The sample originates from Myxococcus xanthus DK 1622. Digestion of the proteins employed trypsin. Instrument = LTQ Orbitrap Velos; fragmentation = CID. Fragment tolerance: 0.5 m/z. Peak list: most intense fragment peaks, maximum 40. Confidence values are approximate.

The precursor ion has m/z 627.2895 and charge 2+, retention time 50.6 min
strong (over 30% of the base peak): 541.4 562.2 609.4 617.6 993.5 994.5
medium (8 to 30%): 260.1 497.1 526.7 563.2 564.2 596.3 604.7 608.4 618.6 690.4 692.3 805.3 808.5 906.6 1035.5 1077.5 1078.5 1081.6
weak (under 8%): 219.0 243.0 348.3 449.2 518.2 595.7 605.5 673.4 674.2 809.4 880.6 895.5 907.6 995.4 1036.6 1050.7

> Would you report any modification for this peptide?
No, there is none to report.

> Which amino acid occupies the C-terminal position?
Lysine, i.e. K.

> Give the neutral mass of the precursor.
Computed: 1252.564 Da. Method: (m/z − 1.00728) × 2.

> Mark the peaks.
y_5 (562.2), y_8 (906.6), y_9 (1035.5), y_5 isotope (563.2), b_6 (692.3), y_7 (805.3), y_6 (690.4), y_9 isotope (1036.6), y_8 isotope (907.6), b_2 (219.0), y_9++ (518.2), b_6-H2O (674.2), y_6-NH3 (673.4), b_4 (449.2), b_3 (348.3)

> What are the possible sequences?
FAETDQPNFGK [almost certain]

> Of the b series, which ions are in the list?
b2, b3, b4 and b6.

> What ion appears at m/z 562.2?
The identity of the m/z 562.2 peak is y_5: the last 5 residues (PNFGK), charge 1+.